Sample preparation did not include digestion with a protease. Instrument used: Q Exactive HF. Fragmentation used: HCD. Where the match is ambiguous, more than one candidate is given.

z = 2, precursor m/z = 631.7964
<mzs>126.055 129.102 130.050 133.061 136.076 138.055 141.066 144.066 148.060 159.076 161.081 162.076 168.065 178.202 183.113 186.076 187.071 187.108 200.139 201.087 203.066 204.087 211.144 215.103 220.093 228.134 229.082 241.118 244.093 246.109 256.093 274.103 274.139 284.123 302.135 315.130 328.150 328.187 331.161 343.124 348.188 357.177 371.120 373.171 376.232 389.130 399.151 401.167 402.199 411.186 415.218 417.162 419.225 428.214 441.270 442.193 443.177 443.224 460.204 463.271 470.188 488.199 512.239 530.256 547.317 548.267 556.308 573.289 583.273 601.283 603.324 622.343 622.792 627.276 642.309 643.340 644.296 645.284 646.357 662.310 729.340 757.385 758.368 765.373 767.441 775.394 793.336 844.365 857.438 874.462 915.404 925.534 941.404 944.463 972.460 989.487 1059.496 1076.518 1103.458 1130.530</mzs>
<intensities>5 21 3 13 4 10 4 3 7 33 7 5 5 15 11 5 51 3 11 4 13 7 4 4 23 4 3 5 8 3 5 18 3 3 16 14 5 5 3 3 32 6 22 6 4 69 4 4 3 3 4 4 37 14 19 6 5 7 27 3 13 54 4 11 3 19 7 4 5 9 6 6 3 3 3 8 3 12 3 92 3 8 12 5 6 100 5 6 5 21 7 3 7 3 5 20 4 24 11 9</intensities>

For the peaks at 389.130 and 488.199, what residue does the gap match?
Observed difference: 99.069. Matching residue: valine (V). Residue mass: 99.068.

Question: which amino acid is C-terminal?
Asparagine, written N.

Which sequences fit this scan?
DASDVINEAKSN [very strong]

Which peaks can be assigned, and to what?
mz,ion
775.394,y7
662.310,y6
389.130,b4
488.199,b5
187.071,b2
419.225,y4
159.076,a2
348.188,y3
460.204,a5
1076.518,y10
220.093,y2
371.120,b4-H2O
874.462,y8
989.487,y9
548.267,y5
274.103,b3
302.135,int SDV
428.214,int INEA
315.130,int NEA
203.066,y2-NH3
470.188,b5-H2O
133.061,y1
645.284,y6-NH3
758.368,y7-NH3
530.256,y5-H2O
200.139,int AK
1130.530,b11
601.283,b6
244.093,int NE
757.385,y7-H2O
443.224,int NEAK
915.404,b9
357.177,int INE
844.365,b8
373.171,int ASDV
857.438,y8-NH3
972.460,y9-NH3
328.187,int DVI
583.273,b6-H2O
256.093,b3-H2O
1059.496,y10-NH3
215.103,int DV
573.289,a6
228.134,int IN
201.087,int EA
415.218,int SDVI
644.296,y6-H2O
622.792,precursor-H2O 2+
402.199,y4-NH3
284.123,int SDV-H2O
331.161,y3-NH3
187.108,int DV-CO
246.109,a3

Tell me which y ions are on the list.
y1, y2, y3, y4, y5, y6, y7, y8, y9 and y10.

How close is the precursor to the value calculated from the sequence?
Calculated m/z 631.7966 implies an error of -0.3 ppm.

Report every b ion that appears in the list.
b2, b3, b4, b5, b6, b8, b9 and b11.

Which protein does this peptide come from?
Uncharacterized protein (LOC112272658, A0A2K1IX92), residues 201 to 212.